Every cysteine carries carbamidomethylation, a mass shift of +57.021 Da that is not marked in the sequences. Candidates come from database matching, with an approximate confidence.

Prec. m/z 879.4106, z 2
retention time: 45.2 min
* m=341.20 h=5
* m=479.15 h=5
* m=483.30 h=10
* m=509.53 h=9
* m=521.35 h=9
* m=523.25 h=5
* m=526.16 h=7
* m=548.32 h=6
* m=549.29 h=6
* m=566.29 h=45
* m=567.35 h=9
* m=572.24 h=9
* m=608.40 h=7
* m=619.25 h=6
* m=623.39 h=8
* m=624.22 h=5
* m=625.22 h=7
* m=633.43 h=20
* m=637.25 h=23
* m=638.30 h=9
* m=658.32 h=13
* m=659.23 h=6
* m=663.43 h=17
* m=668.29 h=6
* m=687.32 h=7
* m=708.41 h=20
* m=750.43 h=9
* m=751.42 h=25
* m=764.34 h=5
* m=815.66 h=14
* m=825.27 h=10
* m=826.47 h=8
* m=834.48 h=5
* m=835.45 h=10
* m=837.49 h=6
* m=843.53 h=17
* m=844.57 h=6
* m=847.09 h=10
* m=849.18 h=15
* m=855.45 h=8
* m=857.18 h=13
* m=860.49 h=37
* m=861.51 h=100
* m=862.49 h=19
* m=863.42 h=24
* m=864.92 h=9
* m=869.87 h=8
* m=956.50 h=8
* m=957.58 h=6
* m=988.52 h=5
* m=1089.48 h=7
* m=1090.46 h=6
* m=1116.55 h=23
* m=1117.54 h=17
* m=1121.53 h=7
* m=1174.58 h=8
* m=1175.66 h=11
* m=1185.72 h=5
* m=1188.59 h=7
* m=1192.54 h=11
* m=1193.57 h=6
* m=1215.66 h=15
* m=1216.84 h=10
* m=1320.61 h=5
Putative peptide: AGGNNEVCTFAAPQHGK, secure
Modifications: only the fixed ones; Theoretical neutral mass: 1756.7951 Da; Mass error: +6.6 ppm; Backbone bonds with an ion: 9 of 16; From protein: Matrix-associated zinc metalloprotease FibA (fibA, Q1CZD2); Neutral mass: 1756.807 Da; Cleavage: one end was not made by the enzyme; Order not fixed by the main ion series: A1-G2, G3-E6, P13-Q14, H15-K17
Fragment assignments:
* m=341.20 h=5 "y3"
* m=479.15 h=5 "none"
* m=483.30 h=10 "none"
* m=509.53 h=9 "none"
* m=521.35 h=9 "none"
* m=523.25 h=5 "none"
* m=526.16 h=7 "b6-NH3"
* m=548.32 h=6 "y5-H2O"
* m=549.29 h=6 "none"
* m=566.29 h=45 "y5"
* m=567.35 h=9 "y5 13C"
* m=572.24 h=9 "none"
* m=608.40 h=7 "y11²⁺"
* m=619.25 h=6 "none"
* m=623.39 h=8 "none"
* m=624.22 h=5 "none"
* m=625.22 h=7 "b7-NH3"
* m=633.43 h=20 "none"
* m=637.25 h=23 "y6"
* m=638.30 h=9 "y6 13C"
* m=658.32 h=13 "none"
* m=659.23 h=6 "none"
* m=663.43 h=17 "none"
* m=668.29 h=6 "none"
* m=687.32 h=7 "none"
* m=708.41 h=20 "y7"
* m=750.43 h=9 "none"
* m=751.42 h=25 "none"
* m=764.34 h=5 "none"
* m=815.66 h=14 "y15²⁺"
* m=825.27 h=10 "none"
* m=826.47 h=8 "none"
* m=834.48 h=5 "none"
* m=835.45 h=10 "none"
* m=837.49 h=6 "y8-H2O"
* m=843.53 h=17 "none"
* m=844.57 h=6 "none"
* m=847.09 h=10 "none"
* m=849.18 h=15 "none"
* m=855.45 h=8 "y8"
* m=857.18 h=13 "none"
* m=860.49 h=37 "none"
* m=861.51 h=100 "none"
* m=862.49 h=19 "none"
* m=863.42 h=24 "none"
* m=864.92 h=9 "none"
* m=869.87 h=8 "none"
* m=956.50 h=8 "y9"
* m=957.58 h=6 "y9 13C"
* m=988.52 h=5 "none"
* m=1089.48 h=7 "none"
* m=1090.46 h=6 "none"
* m=1116.55 h=23 "y10"
* m=1117.54 h=17 "y10 13C"
* m=1121.53 h=7 "b11"
* m=1174.58 h=8 "b12-H2O"
* m=1175.66 h=11 "none"
* m=1185.72 h=5 "none"
* m=1188.59 h=7 "none"
* m=1192.54 h=11 "b12"
* m=1193.57 h=6 "b12 13C"
* m=1215.66 h=15 "y11"
* m=1216.84 h=10 "y11 13C"
* m=1320.61 h=5 "none"

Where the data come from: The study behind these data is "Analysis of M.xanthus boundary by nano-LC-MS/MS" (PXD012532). Species of origin: Myxococcus xanthus DK 1622. Experimental condition: strain: DK1622; material: colony cells from interaction zone; medium: CTT agar (1.5%); pairing: wild type with wild type (non-boundary); genotype: wild type. enzyme=trypsin. Fragmentation by CID; spectra measured on LTQ Orbitrap Velos. Fragment m/z values are accurate only to about 0.5.